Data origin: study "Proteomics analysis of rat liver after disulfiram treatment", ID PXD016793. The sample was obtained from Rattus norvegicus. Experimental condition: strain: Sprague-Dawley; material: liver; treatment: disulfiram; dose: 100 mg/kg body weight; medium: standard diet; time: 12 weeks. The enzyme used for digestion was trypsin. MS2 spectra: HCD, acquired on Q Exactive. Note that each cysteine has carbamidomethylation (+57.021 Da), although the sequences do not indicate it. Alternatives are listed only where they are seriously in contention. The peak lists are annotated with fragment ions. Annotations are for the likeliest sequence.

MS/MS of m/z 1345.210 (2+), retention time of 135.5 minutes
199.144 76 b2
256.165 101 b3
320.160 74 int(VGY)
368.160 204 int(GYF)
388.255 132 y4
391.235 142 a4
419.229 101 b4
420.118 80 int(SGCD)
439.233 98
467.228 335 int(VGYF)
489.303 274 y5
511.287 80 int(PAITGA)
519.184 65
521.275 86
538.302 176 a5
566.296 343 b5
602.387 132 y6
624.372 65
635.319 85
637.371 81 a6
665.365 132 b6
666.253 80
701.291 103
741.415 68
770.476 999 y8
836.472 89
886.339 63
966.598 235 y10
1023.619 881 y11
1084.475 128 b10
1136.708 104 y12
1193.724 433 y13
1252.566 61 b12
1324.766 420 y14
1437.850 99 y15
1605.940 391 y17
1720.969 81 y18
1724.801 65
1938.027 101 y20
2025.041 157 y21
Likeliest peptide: VVGYFVSGCDPAIMGIGPVPAITGALK
Match probability: 99%
Mods: only the fixed ones
Formula: C123H197N29O34S2
Share of listed intensity explained: 88%
Bond coverage: 18 of 26
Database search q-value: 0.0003
From protein: 3-ketoacyl-CoA thiolase, mitochondrial (Acaa2, P13437)
Position in protein: 279-305
Species: Rattus norvegicus
Order not shown by the fragments: G8-C9, P11-A12, P18-V19, P20-A21, G24-K27